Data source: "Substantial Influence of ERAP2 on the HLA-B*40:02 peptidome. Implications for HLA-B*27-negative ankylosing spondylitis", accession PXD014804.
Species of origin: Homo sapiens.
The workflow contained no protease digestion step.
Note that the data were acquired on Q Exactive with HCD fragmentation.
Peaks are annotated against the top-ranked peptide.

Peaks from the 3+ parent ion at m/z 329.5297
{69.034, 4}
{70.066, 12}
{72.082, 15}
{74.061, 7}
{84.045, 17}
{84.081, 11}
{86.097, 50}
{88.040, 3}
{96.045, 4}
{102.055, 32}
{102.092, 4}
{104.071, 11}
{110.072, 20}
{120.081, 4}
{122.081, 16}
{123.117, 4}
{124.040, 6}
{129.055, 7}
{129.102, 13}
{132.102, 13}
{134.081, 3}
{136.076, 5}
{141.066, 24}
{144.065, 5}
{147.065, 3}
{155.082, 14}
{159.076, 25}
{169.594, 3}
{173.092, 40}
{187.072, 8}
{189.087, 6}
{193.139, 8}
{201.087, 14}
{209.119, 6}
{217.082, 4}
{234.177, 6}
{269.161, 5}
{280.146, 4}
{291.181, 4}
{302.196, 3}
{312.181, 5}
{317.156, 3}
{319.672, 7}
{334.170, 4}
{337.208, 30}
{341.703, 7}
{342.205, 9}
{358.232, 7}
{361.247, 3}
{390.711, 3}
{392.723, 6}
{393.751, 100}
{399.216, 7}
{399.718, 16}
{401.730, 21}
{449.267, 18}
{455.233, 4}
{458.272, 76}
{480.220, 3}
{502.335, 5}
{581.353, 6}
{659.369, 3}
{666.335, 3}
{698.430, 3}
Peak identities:
132.102: y1+
502.335: y4+
358.232: y6++
393.751: y7++
458.272: y8++
201.087: b2+
698.430: y6-NH3+
449.267: y8-H2O++
173.092: a2+
74.061: Imm-T
84.045: Imm-E-H2O
86.097: Imm-L/I
102.055: Imm-E
First choice: AEAGRLRTL (very strong)
Mods: none | Molecular formula: C41H75N15O13 | Theoretical neutral mass: 985.5669 Da | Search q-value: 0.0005 | From protein: Coiled-coil domain-containing protein 88B (CCDC88B, A6NC98) | Position in protein: 456-464 | Order taken from the database: G4-R5, L6-T8